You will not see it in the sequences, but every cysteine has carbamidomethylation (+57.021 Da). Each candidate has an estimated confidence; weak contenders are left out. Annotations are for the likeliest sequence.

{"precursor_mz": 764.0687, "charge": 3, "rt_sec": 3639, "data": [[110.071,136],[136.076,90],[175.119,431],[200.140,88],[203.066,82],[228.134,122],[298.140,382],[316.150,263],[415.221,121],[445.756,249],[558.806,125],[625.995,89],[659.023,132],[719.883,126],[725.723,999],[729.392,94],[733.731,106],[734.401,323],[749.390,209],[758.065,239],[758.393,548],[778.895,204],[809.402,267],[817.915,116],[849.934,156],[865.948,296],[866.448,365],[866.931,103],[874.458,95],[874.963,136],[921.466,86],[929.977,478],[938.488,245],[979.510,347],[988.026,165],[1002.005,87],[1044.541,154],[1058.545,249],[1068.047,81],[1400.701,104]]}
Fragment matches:
y1	175.119
internal-VQ-CO	200.140
b2	203.066
internal-VQ	228.134
b3-H2O	298.140
b3	316.150
b4	415.221
y7^2+	445.756
y9^2+	558.806
y16^3+	659.023
y18^3+	725.723
y12-NH3^2+	729.392
y6	734.401
prec-H2O^3+	758.065
prec-NH3^3+	758.393
b13^2+	778.895
y13-NH3^2+	809.402
y13^2+	817.915
y14-NH3^2+	865.948
y14-NH3^2+ isotope	866.448
y14^2+	874.458
y14^2+ isotope	874.963
y15-NH3^2+	929.977
y15^2+	938.488
y16-NH3^2+	979.510
y16^2+	988.026
b17^2+	1002.005
b18^2+	1058.545
b12	1400.701
ID: DSIVQLCTTRPERPMAFLR (very high, 99%)
Calculated mass: 2289.1722 Da
Explained intensity: 85%
Backbone bonds with an ion: 11 of 18
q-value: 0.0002
Organism: Mus musculus
Measured neutral mass: 2289.184 Da
Order taken from the database: C7-R10, P11-E12, P14-F17

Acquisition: Organism(s): Mus musculus. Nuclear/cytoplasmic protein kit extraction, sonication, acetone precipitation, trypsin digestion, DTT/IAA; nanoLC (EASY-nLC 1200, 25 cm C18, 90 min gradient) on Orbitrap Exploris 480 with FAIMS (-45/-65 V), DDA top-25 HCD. Recorded for this sample: material: primary myoblasts; genotype: floxed control (Tnf flox); time: 2 days differentiation; extract: cytoplasmic protein fraction. enzyme=trypsin. Instrument = Orbitrap Exploris 480; fragmentation = HCD.